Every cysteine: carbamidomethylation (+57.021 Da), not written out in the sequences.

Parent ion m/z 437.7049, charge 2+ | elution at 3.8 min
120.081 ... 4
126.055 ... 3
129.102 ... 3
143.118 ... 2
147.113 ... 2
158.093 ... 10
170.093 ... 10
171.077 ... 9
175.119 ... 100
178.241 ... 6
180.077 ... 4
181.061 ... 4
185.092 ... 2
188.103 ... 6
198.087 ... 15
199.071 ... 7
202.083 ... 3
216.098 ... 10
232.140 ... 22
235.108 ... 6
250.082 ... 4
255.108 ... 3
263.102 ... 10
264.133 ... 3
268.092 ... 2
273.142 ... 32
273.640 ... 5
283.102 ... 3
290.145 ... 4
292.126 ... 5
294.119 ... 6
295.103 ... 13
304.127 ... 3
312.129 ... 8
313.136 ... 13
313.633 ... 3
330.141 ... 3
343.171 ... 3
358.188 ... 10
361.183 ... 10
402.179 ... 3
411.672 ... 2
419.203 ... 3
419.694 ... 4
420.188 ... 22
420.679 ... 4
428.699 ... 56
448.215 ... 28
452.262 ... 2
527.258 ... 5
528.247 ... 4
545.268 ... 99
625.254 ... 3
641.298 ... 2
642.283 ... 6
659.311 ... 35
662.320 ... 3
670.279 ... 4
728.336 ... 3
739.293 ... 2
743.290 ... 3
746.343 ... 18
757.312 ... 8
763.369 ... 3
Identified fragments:
y1 +R: 175.119
y2 +G: 232.140
y3 +E: 361.183
y4 +S: 448.215
y5 +P: 545.268
y6 +N: 659.311
y7 +S: 746.343
b2 +QS: 216.098
b3 +N: 330.141
y1-NH3: 158.093
y3-H2O: 343.171
y5-H2O: 527.258
y5-NH3: 528.247
y5-H2O(2+): 264.133
y6-H2O: 641.298
y6-NH3: 642.283
y7-H2O: 728.336
b2-H2O: 198.087
b2-NH3: 199.071
b3-H2O: 312.129
b6-H2O: 625.254
a2: 188.103
precursor-H2O(2+): 428.699
int. PS: 185.092
int. SN: 202.083
Proposed peptides: {"QSNPSEGR": "99%"}
Formula: C33H55N13O15; Calculated monoisotopic mass: 873.3941 Da; Intensity explained: 67%; Order not fixed by the main ion series: none

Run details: Sampled organism(s): Moorella thermoacetica ATCC 39073. Proteomics of the Moorella thermoacetica-CdS photosynthetic biohybrid system, aiming to clarify electron transport, CO2 fixation and energy production. Sample conditions: strain: ATCC 39073. Digest: trypsin. Fragmentation: HCD; instrument: Orbitrap Fusion Lumos.